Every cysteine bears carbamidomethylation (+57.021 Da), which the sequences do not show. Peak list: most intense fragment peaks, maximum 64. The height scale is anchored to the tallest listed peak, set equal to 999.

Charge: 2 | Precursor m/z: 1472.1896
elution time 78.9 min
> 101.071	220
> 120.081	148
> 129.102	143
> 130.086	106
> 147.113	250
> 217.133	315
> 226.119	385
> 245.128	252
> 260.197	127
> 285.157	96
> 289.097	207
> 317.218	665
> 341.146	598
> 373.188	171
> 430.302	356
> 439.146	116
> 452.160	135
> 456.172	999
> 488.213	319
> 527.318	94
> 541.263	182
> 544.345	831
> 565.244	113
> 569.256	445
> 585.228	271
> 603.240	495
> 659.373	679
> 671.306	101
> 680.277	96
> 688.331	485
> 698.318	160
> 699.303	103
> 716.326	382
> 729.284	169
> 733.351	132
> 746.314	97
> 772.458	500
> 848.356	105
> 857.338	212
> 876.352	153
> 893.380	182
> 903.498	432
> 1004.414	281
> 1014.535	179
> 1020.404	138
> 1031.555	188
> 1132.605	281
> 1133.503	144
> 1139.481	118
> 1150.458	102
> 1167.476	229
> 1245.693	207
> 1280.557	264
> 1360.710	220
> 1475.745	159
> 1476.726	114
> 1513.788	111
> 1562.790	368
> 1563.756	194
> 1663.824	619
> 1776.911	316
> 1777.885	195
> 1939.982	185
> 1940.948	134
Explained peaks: y1 +K (147.113), y2 +L (260.197), y3 +G (317.218), y4 +L (430.302), y5 +N (544.345), y6 +D (659.373), y7 +L (772.458), y8 +M (903.498), y9 +Q (1031.555), y10 +T (1132.605), y11 +L (1245.693), y12 +D (1360.710), y13 +D (1475.745), y15 +TS (1663.824), y16 +I (1776.911), y17 +Y (1939.982), b2 +FP (245.128), b3 +Q (373.188), b4 +D (488.213), b5 +D (603.240), b6 +L (716.326), b7 +C (876.352), b8 +Q (1004.414), b9 +Y (1167.476), b10 +I (1280.557), y1-H2O (129.102), y1-NH3 (130.086), y5-NH3 (527.318), y9-NH3 (1014.535), b5-H2O (585.228), b6-H2O (698.318), b6-NH3 (699.303), b9-NH3 (1150.458), a2 (217.133), a6 (688.331), a7 (848.356), a9 (1139.481), int. PQ (226.119), int. NLG (285.157), int. CQ (289.097), int. PQD (341.146), int. CQY (452.160), int. PQDD (456.172), int. LCQY (565.244), int. PQDDL (569.256), int. PQDDLC (729.284), Q immonium (101.071), F immonium (120.081)
Top candidate: FPQDDLCQYITSDDLTQMLDNLGLK
Posterior probability: 0.99
Modifications: only the fixed ones; Bonds covered: 22 of 24; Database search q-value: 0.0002; From protein: Histamine N-methyltransferase (HNMT, P50135); Residues: 190-214; Precursor neutral mass: 2942.365 Da

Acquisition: Sample from Homo sapiens. Proteins were proteolysed with trypsin. MS instrument: Q Exactive HF.